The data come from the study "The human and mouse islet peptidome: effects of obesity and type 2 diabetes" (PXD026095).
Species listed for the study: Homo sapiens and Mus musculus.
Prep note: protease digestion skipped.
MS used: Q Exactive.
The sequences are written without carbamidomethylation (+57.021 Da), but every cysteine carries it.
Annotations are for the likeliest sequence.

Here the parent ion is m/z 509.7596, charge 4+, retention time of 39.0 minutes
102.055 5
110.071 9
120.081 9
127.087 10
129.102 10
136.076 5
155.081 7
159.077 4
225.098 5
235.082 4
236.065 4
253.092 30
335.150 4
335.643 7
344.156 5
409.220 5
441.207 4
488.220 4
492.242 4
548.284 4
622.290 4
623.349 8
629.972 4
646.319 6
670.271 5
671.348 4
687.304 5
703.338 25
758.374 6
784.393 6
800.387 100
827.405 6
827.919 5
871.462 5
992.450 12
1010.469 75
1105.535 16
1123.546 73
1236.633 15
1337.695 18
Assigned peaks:
646.319 y5
703.338 y6 +G
800.387 y7 +P
253.092 b2 +DH
441.207 b8²⁺
1010.469 b9 +E
1123.546 b10 +L
1236.633 b11 +L
235.082 b2-H2O
992.450 b9-H2O
1105.535 b10-H2O
225.098 a2
127.087 internal PG-CO
155.081 internal PG
102.055 imm. E
110.071 imm. H
ID: DHSGVQRTELLPGDRENL (very likely, 90%)
Modifications: none
Elemental formula: C84H138N28O31
Monoisotopic mass: 2035.0083 Da
Error: +0.5 ppm
Intensity explained: 74%
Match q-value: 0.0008
Protein match: Insulin-like growth factor-binding protein 7 (Igfbp7, Q61581)
Residues: 198-215
Species: Mus musculus